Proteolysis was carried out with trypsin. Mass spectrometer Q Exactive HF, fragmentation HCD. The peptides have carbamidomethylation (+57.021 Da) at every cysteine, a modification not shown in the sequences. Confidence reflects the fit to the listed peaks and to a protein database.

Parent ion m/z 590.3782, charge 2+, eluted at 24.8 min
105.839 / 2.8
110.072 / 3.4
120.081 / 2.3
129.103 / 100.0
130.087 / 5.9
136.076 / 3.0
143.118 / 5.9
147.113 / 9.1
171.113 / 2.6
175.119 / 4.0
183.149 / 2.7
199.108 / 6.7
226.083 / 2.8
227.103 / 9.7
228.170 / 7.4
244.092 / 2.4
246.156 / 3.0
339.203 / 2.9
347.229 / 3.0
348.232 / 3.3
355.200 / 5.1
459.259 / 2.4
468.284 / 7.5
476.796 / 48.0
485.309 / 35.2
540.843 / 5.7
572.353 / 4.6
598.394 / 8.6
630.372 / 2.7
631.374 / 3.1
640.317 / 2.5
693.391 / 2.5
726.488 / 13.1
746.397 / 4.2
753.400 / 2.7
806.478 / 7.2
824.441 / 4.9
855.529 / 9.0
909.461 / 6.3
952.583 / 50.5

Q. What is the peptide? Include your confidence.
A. VKPEKIPAGIK (very strong, 99%)

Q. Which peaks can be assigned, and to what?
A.
y1: 147.113
y5: 485.309
y6: 598.394
y7: 726.488
y8: 855.529
y9: 952.583
y9^2+: 476.796
y10^2+: 540.843
b2: 228.170
y1-H2O: 129.103
y1-NH3: 130.087
y5-NH3: 468.284
internal GI-CO: 143.118
internal GI: 171.113
internal PE-CO: 199.108
internal PE: 227.103
internal IPAG: 339.203
internal KPE: 355.200

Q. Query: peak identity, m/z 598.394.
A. The peak at m/z 598.394 is the ion y6, which here means the last 6 residues (IPAGIK), charge 1+.

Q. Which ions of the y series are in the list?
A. y1, y5, y6, y7, y8, y9 and y10.

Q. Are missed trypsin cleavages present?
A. Yes, 1: after K5.

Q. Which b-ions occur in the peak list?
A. b2.